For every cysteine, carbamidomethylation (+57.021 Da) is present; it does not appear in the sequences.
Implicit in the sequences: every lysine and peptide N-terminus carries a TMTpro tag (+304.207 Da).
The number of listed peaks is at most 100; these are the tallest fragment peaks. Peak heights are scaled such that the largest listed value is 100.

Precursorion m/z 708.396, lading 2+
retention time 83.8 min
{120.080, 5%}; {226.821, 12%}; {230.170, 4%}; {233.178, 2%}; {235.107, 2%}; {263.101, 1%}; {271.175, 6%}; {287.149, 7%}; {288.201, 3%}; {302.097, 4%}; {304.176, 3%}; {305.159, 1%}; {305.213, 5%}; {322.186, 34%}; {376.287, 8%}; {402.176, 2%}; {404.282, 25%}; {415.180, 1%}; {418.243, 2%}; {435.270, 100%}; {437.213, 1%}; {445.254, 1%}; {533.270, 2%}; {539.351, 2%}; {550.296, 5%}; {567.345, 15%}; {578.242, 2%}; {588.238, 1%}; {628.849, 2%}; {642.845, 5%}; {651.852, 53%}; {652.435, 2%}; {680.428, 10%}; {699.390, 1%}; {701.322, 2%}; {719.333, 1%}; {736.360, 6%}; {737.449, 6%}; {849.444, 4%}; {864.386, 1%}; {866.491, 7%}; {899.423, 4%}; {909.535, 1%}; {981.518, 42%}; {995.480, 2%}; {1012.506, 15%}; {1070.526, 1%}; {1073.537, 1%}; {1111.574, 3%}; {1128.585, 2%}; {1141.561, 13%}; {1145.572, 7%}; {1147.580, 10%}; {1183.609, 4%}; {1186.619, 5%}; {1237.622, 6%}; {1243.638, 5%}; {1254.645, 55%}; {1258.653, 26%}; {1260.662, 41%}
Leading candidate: VYLGEDFRL, confident
Modified residues: only the fixed ones
Calculated mass: 1414.7781 Da
Intensity explained: 49%
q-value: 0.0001
Observed mass: 1414.777 Da
Marked peaks:
- y3, 435.270
- b6, 981.518
- b1, 404.282
- b2, 567.345
- y8, 1012.506
- b3, 680.428
- a1, 376.287
- b5, 866.491
- y6, 736.360
- y2-NH3, 271.175
- b4, 737.449
- intact tag, 305.213
- y4, 550.296
- b8++, 642.845
- imm. F, 120.080
- y7, 849.444
- int GED, 302.097
- int FR, 304.176
- y2, 288.201
- b7, 1128.585
- y8-NH3, 995.480
- a2, 539.351
- a3, 652.435
- y3-NH3, 418.243
- int DF-CO, 235.107
- y4-NH3, 533.270
- parent-H2O++, 699.390
- int LGED, 415.180
- int DF, 263.101
- y6-NH3, 719.333

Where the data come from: Proteolysis: trypsin. Measured on Orbitrap Fusion Lumos.